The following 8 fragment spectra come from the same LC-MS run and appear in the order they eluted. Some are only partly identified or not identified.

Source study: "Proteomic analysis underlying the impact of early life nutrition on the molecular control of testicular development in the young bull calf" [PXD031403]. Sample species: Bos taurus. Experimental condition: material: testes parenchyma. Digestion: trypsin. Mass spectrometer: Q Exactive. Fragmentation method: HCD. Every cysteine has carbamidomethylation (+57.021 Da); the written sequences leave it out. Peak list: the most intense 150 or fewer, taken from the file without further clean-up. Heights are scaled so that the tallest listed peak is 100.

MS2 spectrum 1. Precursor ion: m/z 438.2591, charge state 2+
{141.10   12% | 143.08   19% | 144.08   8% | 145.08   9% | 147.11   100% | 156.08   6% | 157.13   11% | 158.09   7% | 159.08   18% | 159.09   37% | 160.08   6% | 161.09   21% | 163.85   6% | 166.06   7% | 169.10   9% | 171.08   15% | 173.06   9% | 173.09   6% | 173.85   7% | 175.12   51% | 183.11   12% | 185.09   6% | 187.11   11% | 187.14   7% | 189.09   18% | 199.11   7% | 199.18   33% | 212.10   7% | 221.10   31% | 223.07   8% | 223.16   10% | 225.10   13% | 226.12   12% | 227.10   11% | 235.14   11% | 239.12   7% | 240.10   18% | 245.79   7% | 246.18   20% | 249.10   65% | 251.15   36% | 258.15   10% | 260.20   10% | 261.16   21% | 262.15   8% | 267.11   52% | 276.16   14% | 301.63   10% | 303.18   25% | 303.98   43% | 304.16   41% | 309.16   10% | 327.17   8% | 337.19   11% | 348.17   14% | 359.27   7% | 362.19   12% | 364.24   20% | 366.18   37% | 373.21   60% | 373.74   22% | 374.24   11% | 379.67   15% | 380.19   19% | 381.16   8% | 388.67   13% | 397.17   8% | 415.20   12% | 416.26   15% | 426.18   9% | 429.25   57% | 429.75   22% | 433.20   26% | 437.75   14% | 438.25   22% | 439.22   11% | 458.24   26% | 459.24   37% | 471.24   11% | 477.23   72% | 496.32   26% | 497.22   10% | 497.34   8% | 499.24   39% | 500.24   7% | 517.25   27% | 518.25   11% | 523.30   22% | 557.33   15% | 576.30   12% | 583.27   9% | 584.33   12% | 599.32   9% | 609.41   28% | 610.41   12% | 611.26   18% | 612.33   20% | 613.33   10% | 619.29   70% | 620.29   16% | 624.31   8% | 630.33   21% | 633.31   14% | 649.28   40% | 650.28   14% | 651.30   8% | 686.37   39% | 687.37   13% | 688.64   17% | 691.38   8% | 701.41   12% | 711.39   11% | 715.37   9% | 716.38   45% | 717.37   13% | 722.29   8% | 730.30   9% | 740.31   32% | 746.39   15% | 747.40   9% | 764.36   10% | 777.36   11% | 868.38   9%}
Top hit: EHLHIVK [high, 99%]
Chemical formula: C40H66N12O10; Protein's organism: Bos taurus
Peaks accounted for:
147.11 → y1
249.10 → b2-H2O
429.25 → parent-H2O^2
267.11 → b2
499.24 → b4-H2O
609.41 → y5
517.25 → b4
496.32 → y4
373.74 → y6^2
429.75 → parent-NH3^2
630.33 → b5
612.33 → b5-H2O
246.18 → y2
364.24 → LHI internal
380.19 → b3
610.41 → y5 isotope
711.39 → b6-H2O
518.25 → b4 isotope
613.33 → b5-H2O isotope
500.24 → b4-H2O isotope
239.12 → a2
359.27 → y3

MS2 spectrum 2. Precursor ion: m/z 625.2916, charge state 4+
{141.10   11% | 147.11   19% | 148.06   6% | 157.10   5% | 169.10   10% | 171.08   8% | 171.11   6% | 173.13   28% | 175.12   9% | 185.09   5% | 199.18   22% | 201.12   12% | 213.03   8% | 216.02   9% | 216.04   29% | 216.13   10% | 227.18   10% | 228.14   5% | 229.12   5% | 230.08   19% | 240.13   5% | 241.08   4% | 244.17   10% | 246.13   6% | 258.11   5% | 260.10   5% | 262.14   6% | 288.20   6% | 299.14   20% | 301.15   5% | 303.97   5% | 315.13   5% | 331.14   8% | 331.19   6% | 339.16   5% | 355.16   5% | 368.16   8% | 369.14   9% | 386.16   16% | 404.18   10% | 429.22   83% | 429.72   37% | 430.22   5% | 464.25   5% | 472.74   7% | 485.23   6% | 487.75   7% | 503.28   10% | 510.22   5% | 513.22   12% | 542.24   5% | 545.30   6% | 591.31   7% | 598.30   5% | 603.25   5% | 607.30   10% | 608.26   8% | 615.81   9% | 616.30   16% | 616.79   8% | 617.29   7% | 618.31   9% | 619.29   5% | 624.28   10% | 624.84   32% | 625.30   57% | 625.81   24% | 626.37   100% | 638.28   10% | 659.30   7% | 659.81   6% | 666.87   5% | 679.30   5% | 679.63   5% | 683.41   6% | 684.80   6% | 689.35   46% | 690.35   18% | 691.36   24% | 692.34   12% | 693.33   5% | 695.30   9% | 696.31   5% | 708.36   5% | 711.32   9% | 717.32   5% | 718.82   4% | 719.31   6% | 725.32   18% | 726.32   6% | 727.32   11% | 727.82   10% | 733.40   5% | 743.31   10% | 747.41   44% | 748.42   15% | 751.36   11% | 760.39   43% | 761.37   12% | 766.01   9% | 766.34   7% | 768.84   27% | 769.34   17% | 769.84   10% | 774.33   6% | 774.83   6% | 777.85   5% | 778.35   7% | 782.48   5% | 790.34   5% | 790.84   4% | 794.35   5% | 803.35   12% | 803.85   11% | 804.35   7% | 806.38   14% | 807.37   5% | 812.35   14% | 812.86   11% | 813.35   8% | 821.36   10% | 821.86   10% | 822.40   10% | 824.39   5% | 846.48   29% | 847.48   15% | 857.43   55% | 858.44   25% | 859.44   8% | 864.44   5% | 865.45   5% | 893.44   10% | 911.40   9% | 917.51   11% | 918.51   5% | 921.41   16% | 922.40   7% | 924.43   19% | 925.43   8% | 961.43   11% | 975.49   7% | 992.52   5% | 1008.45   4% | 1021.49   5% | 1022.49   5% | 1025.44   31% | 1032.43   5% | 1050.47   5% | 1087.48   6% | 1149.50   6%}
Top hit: SKYDSNVSGHSSFGTSPAADNLEK [fairly high, 90%]
Chemical formula: C105H160N30O41; Protein's organism: Bos taurus
Peaks accounted for:
429.22 → y8^2
857.43 → y8
689.35 → y6
760.39 → y7
429.72 → y8^2 isotope
768.84 → b15-H2O^2
858.44 → y8 isotope
147.11 → y1
690.35 → y6 isotope
769.34 → b15-H2O^2 isotope
616.30 → y12-H2O^2
812.35 → b16-H2O^2
727.32 → b14^2
812.86 → b16-H2O^2 isotope
821.36 → b16^2
216.13 → b2
727.82 → b14^2 isotope
769.84 → b15-H2O^2 2nd isotope
821.86 → b16^2 isotope
503.28 → y4
695.30 → b6
618.31 → y5
616.79 → y12-NH3^2
813.35 → b16-H2O^2 2nd isotope
859.44 → y8 2nd isotope
617.29 → y12-NH3^2 isotope
472.74 → y9^2
778.35 → b15^2 isotope
240.13 → PAA internal
258.11 → AAD internal
355.16 → PAAD internal
777.85 → b15^2
301.15 → SNV internal
Probable second peptide in the scan: SGSTAVGVM(+15.99)ISPK/2 at m/z 625.33, with y2 244.17, y3 331.19, b5 404.18, y5 591.31, y7 747.41, y8 846.48, y9 917.51

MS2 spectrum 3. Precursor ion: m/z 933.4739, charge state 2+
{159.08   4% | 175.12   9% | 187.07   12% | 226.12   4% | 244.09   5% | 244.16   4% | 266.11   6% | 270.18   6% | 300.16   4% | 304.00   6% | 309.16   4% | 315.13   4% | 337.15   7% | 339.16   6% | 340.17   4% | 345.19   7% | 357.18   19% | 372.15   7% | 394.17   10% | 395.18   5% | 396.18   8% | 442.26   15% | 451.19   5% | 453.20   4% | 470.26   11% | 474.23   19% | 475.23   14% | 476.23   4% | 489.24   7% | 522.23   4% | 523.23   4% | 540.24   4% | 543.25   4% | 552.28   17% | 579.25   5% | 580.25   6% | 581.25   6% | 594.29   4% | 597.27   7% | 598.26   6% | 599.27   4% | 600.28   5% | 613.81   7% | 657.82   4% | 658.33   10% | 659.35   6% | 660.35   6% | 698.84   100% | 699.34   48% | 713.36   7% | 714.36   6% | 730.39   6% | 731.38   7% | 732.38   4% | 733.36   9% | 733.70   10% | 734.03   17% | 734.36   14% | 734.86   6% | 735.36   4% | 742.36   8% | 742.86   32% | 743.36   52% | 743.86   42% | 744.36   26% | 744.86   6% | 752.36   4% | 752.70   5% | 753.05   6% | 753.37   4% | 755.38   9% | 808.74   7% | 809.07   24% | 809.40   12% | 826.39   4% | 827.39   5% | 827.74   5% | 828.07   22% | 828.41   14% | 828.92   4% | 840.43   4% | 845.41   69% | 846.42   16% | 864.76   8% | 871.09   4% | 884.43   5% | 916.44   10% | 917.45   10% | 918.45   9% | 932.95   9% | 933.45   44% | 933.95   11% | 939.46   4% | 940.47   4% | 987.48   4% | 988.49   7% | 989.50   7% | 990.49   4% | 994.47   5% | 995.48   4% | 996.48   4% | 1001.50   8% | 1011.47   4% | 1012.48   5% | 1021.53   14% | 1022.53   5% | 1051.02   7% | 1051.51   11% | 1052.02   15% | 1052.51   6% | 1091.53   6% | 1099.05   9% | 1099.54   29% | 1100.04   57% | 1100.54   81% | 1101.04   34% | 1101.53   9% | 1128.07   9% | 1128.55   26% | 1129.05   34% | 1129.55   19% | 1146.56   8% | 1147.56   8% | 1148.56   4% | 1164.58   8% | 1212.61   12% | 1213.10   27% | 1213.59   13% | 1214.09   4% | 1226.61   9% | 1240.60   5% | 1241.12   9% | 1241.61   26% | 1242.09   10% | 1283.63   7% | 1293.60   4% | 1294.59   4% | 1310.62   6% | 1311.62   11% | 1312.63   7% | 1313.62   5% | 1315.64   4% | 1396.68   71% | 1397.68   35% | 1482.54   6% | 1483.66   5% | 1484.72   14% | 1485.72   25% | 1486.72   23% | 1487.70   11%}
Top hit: EALRWDAPWRDPTPR [low, 60%]; something unlisted [low, 40%]
Peaks accounted for:
698.84 → b11^2
1396.68 → b11
699.34 → b11^2 isotope
1397.68 → b11 isotope
470.26 → b4
175.12 → y1
753.37 → b6-H2O
939.46 → b8
940.47 → b8 isotope

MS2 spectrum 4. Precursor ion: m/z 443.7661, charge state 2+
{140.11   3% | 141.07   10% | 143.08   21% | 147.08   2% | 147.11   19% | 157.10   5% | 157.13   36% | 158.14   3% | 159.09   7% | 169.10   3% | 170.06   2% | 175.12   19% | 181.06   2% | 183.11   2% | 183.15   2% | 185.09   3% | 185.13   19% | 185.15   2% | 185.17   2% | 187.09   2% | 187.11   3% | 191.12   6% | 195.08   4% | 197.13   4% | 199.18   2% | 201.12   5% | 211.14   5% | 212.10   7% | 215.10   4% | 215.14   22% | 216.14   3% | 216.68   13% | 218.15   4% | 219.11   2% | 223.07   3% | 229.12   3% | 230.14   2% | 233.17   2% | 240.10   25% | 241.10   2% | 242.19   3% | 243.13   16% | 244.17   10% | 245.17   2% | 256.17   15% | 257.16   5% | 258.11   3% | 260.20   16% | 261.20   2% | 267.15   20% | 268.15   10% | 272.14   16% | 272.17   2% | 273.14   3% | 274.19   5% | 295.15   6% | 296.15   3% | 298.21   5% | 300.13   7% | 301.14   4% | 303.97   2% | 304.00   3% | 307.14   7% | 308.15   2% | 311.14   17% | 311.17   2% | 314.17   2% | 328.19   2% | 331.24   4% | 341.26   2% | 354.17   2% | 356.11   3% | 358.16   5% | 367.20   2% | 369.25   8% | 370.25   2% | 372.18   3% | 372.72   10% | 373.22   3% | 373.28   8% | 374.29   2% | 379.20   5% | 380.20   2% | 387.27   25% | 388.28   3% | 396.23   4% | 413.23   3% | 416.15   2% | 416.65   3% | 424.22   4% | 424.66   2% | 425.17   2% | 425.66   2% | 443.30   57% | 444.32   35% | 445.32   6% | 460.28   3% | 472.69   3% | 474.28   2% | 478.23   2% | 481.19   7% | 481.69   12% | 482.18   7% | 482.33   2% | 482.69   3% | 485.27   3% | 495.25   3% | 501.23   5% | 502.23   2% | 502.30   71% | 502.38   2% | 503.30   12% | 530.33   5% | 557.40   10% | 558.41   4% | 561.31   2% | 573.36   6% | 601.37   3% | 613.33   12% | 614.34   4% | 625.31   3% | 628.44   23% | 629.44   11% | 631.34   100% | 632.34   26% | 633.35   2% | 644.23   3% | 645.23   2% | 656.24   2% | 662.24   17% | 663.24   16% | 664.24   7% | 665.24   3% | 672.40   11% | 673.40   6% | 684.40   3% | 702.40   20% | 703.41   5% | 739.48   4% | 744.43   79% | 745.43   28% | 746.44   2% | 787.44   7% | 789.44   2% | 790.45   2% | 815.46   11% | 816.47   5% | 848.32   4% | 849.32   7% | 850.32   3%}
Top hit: AIEIELAK [medium, 65%]; AIELEAIK [very low, 25%]
Peaks accounted for under the best match:
157.13 → a2
702.40 → y6
185.13 → b2
147.11 → y1
573.36 → y5
201.12 → y2-NH3
331.24 → y3
218.15 → y2
684.40 → y6-H2O
460.28 → y4
158.14 → a2 isotope
314.17 → b3

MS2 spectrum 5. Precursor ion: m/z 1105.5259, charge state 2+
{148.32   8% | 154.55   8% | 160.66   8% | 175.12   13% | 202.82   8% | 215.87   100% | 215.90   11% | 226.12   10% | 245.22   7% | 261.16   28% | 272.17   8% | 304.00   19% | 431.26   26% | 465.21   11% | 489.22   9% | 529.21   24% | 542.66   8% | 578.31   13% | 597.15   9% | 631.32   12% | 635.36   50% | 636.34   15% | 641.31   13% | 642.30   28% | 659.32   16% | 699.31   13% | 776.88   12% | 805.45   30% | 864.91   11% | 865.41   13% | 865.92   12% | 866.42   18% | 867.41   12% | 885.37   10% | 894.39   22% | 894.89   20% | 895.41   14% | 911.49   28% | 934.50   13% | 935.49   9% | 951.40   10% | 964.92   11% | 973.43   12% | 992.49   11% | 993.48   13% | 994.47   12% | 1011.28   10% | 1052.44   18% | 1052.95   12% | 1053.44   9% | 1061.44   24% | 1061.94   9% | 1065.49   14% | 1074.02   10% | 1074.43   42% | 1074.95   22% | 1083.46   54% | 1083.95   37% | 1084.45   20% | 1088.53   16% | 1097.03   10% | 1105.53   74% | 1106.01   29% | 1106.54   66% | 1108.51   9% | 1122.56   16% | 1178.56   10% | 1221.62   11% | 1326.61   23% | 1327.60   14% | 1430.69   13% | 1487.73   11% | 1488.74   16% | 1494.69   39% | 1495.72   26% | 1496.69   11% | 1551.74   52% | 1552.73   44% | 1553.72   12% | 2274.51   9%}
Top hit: GIGM(+15.99)GNLGPAGM(+15.99)GMEGIGFGINK [fairly high, 90%]
Chemical formula: C93H152N26O30S3
Peaks accounted for:
1105.53 → parent^2
1551.74 → y16
635.36 → y6
1494.69 → y15
805.45 → y8
642.30 → b7-NH3
261.16 → y2
431.26 → y4
529.21 → b6-NH3
1326.61 → y13
866.42 → b10-H2O
659.32 → b7
1122.56 → y11
1327.60 → y13 isotope
699.31 → b8-NH3
934.50 → y9
641.31 → b7-H2O
631.32 → a7
867.41 → b10-NH3
1487.73 → y16-CH4SO
226.12 → GPA internal
1097.03 → parent-NH3^2

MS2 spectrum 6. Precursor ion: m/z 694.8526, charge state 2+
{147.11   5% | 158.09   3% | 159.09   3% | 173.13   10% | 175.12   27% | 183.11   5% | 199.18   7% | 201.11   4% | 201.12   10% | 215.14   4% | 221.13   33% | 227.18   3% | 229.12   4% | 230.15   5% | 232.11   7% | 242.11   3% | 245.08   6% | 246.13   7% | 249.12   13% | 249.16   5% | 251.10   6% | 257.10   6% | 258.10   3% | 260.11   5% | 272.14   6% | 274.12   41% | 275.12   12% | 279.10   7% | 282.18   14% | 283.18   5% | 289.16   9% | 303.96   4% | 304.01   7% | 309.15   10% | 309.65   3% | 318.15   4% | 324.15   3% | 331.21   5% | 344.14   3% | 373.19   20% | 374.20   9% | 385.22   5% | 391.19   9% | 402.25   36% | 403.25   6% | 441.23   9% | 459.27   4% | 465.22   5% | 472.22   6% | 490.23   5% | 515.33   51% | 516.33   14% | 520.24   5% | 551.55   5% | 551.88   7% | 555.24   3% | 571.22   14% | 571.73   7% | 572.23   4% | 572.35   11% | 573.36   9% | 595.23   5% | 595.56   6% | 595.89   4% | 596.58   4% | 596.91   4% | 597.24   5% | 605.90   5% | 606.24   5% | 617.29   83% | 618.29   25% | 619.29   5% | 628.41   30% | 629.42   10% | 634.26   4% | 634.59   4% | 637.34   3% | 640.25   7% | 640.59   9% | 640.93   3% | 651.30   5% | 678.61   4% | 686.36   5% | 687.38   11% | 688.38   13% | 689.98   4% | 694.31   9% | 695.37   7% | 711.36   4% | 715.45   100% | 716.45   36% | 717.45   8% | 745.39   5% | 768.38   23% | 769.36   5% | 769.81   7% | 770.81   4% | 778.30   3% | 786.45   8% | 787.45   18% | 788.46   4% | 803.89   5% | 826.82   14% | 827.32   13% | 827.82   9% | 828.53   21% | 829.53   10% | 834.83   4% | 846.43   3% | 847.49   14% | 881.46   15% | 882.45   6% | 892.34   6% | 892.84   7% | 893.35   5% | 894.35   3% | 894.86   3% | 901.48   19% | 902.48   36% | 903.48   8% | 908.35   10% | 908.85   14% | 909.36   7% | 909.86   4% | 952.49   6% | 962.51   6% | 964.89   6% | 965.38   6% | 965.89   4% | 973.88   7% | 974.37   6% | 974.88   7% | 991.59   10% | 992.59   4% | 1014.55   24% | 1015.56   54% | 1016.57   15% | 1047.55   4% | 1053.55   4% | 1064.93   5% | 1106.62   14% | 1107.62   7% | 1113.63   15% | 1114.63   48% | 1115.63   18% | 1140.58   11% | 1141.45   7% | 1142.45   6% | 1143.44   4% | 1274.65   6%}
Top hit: TFSTALGAAQHWV [fairly high, 90%]
Chemical formula: C64H93N17O18; Protein's organism: Bos taurus
Peaks accounted for:
221.13 → a2
768.38 → y7
881.46 → y8
249.12 → b2
1140.58 → y11
441.23 → y3
952.49 → y9
490.23 → b5-H2O
711.36 → y6
318.15 → b3-H2O
1053.55 → y10
159.09 → W immonium
Probable second peptide in the scan: ICVLDVDLQGVR/2 at m/z 693.87, with y1 175.12, b2 274.12, y3 331.21, b3 373.19, y4 459.27, y5 572.35, y6 687.38, y7 786.45, y8 901.48, y9 1014.55, y10 1113.63

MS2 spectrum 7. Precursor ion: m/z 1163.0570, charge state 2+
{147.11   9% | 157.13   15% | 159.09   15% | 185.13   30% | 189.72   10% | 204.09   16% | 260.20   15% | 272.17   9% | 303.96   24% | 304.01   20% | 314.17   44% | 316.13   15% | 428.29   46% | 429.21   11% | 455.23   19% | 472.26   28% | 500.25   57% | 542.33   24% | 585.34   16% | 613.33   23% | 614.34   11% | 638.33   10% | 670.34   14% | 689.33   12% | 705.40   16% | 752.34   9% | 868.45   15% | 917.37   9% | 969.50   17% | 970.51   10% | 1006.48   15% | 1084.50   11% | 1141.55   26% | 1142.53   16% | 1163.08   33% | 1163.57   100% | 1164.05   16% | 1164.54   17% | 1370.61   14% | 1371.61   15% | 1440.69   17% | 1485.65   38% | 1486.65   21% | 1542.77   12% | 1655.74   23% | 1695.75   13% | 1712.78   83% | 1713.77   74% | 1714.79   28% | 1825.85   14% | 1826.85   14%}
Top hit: ALEWLGGM(+15.99)CRSGSTNFNPALK [fairly high, 90%]
Chemical formula: C100H157N29O31S2; Protein's organism: Bos taurus
Peaks accounted for:
1712.78 → y16
1713.77 → y16 isotope
500.25 → b4
428.29 → y4
314.17 → b3
185.13 → b2
1714.79 → y16 2nd isotope
472.26 → a4
542.33 → y5
1655.74 → y15
613.33 → b5
585.34 → a5
260.20 → y2
316.13 → EW internal
159.09 → W immonium
157.13 → a2
1006.48 → y18^2
1826.85 → y17 isotope
1825.85 → y17
1695.75 → y16-NH3
429.21 → LEW internal
614.34 → b5 isotope
147.11 → y1

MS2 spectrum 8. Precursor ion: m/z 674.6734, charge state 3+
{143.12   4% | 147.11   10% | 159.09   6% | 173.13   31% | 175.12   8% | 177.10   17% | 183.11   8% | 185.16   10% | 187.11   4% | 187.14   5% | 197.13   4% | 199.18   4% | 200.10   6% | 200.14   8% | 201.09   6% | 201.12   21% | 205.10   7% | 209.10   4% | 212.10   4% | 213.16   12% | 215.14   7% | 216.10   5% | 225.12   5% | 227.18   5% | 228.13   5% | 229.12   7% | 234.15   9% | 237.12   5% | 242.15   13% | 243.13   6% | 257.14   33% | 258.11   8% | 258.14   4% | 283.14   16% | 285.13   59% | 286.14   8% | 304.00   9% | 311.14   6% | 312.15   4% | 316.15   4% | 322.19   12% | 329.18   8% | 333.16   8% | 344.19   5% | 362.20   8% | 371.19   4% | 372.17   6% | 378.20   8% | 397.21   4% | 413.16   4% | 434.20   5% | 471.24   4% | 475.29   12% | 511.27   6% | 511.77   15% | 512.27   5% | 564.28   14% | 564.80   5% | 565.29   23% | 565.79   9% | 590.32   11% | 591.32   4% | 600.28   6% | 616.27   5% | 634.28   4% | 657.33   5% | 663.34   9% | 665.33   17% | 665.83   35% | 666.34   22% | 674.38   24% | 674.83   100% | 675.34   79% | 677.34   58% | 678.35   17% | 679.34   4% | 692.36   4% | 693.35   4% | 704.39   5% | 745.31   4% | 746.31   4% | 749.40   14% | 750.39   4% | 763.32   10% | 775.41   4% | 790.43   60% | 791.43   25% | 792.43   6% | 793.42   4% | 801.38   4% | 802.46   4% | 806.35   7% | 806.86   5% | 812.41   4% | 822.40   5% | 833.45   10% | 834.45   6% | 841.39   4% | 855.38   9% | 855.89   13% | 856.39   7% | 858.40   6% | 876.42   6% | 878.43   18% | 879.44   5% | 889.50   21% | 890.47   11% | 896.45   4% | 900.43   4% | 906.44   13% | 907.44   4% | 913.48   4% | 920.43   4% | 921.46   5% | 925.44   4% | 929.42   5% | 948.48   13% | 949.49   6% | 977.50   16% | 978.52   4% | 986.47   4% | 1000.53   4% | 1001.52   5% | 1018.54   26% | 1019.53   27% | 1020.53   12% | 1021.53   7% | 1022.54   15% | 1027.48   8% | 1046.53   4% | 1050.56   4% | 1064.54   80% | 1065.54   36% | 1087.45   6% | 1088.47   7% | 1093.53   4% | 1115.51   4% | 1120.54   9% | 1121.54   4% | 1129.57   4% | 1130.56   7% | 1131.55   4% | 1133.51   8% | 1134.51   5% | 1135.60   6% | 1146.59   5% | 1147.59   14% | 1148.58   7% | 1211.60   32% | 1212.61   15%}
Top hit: GFQTEAELQEVISDLQSK [high, 99%]
Chemical formula: C87H140N22O33; Protein's organism: Bos taurus
Peaks accounted for:
790.43 → y7
677.34 → y6
1018.54 → y9
791.43 → y7 isotope
565.29 → y10-NH3^2
889.50 → y8
177.10 → a2
678.35 → y6 isotope
475.29 → y4
590.32 → y5
763.32 → b7
147.11 → y1
234.15 → y2
565.79 → y10-NH3^2 isotope
1133.51 → b10
329.18 → LQS internal
362.20 → y3
333.16 → b3
205.10 → b2
876.42 → b8
792.43 → y7 2nd isotope
858.40 → b8-H2O
1001.52 → y9-NH3
1134.51 → b10 isotope
344.19 → y3-H2O
616.27 → b6-H2O
434.20 → b4
564.80 → y10-H2O^2
1146.59 → y10
1129.57 → y10-NH3
371.19 → ELQ internal
986.47 → b9-H2O
1115.51 → b10-H2O
316.15 → ISD internal
1000.53 → y9-H2O
591.32 → y5 isotope
634.28 → b6
Probable second peptide in the scan: HFSVEGQLEFR/2 at m/z 674.84, with y1 175.12, b2 285.13, y2 322.19, b3 372.17, b4 471.24, b5 600.28, y6 749.40, y7 878.43, y8 977.50, y9 1064.54, y10 1211.60